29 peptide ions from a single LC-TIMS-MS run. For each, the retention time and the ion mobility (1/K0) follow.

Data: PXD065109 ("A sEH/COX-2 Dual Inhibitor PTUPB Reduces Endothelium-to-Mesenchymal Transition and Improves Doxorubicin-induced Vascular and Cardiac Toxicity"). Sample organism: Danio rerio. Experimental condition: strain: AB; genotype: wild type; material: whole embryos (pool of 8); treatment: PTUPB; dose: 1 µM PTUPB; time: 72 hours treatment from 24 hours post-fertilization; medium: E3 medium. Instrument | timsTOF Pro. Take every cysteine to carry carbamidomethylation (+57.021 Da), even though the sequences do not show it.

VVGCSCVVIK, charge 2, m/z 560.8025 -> 1/K0 0.846, RT 29.2 min
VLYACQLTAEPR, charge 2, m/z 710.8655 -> 1/K0 0.958, RT 55.2 min
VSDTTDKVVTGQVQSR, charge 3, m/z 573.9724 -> 1/K0 0.779, RT 23.8 min
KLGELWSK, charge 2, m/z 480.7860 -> 1/K0 0.802, RT 31.1 min
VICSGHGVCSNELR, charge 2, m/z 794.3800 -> 1/K0 1.021, RT 24.5 min
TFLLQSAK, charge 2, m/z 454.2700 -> 1/K0 0.790, RT 34.1 min
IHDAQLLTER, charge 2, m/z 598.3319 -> 1/K0 0.887, RT 27.5 min
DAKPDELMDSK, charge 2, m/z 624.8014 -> 1/K0 0.882, RT 24.8 min
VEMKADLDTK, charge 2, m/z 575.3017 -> 1/K0 0.890, RT 24.6 min
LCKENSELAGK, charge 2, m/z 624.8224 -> 1/K0 0.901, RT 19.4 min
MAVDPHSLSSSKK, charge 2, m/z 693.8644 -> 1/K0 0.946, RT 24.0 min
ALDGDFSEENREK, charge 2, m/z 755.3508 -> 1/K0 1.002, RT 24.7 min
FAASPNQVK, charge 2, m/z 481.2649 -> 1/K0 0.770, RT 23.2 min
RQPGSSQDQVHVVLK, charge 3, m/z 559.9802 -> 1/K0 0.801, RT 25.6 min
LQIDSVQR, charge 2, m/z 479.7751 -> 1/K0 0.791, RT 27.0 min
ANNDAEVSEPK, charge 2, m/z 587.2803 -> 1/K0 0.862, RT 19.3 min
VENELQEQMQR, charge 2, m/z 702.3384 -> 1/K0 0.938, RT 27.9 min
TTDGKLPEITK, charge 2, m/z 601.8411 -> 1/K0 0.902, RT 26.8 min
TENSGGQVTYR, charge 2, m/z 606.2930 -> 1/K0 0.874, RT 19.6 min
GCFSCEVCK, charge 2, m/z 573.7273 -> 1/K0 0.842, RT 24.3 min
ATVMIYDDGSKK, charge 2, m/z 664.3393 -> 1/K0 0.945, RT 26.8 min
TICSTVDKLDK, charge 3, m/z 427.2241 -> 1/K0 0.673, RT 27.6 min
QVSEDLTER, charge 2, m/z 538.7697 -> 1/K0 0.844, RT 23.2 min
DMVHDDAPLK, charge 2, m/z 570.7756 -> 1/K0 0.864, RT 26.5 min
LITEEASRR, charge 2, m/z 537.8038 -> 1/K0 0.847, RT 20.8 min
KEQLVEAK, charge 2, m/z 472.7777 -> 1/K0 0.788, RT 18.7 min
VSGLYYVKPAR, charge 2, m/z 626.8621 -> 1/K0 0.938, RT 30.0 min
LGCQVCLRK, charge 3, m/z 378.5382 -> 1/K0 0.682, RT 24.4 min
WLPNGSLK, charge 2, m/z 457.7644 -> 1/K0 0.768, RT 33.9 min